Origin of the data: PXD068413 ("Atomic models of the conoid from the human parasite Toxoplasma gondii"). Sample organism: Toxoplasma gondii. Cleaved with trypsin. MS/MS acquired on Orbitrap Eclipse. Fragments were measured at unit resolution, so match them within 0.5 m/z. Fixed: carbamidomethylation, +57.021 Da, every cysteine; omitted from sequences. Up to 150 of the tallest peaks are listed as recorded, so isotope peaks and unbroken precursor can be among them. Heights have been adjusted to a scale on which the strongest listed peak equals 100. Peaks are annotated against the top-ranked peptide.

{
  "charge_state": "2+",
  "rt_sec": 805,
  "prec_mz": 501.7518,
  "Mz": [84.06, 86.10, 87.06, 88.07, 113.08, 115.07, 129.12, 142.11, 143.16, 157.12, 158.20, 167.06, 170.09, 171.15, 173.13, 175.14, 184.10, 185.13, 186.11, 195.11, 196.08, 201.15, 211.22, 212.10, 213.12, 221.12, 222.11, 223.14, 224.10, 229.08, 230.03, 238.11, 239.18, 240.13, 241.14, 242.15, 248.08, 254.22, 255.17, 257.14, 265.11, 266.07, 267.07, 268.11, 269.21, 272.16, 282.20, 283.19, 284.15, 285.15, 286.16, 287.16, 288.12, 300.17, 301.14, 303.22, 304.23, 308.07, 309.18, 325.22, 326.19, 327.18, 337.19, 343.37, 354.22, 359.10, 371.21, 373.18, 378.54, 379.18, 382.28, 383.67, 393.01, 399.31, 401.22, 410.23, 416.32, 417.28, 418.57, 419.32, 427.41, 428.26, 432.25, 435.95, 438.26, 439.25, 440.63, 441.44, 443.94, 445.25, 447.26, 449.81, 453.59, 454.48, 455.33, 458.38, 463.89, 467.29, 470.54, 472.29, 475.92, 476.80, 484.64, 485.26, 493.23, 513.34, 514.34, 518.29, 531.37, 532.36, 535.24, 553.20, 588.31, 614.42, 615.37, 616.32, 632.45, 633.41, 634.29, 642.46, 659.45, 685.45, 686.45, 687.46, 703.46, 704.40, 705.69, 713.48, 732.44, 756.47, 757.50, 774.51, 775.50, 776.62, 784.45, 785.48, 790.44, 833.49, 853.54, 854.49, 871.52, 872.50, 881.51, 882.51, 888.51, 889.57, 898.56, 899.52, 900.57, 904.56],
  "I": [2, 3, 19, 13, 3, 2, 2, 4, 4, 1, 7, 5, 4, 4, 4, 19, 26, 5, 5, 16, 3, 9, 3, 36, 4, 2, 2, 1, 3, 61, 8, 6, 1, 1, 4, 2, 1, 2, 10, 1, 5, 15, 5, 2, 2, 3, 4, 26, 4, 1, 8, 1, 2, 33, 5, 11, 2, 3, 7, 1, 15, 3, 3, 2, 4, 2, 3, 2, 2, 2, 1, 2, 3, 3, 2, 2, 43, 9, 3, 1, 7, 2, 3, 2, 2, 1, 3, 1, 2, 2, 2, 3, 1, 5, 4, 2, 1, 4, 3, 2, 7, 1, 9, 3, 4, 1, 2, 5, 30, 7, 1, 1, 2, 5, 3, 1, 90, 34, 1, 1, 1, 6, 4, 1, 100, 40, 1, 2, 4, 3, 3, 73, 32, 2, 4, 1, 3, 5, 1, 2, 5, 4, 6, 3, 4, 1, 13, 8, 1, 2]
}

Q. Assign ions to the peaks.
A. y6 703.46, y5 632.45, y7 774.51, b2 229.08, y3 416.32, y6 M+1 704.40, b2-NH3 212.10, y5 M+1 633.41, b3 300.17, y7 M+1 775.50, y4 531.37, b3-NH3 283.19, y1 175.14, a1 87.06, y4^2+ 266.07, y2 303.22, y3 M+1 417.28, a2 201.15, y2-NH3 286.16, y4 M+1 532.36, y6-H2O 685.45, y8-NH3 871.52, y5-H2O 614.42, b3-H2O 282.20, b4-NH3 354.22, y8 888.51, y7-H2O 756.47, b4 371.21, y3-NH3 399.31, a3 272.16, imm(L/I) 86.10, b2-H2O 211.22, y8 M+1 889.57

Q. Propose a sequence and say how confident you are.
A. NNAATDIQR
Confidence in the match: 0.99

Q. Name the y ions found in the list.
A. y1, y2, y3, y4, y5, y6, y7 and y8.

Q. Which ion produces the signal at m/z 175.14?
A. Identity of m/z 175.14: y1 - the last residue (R), charge 1+.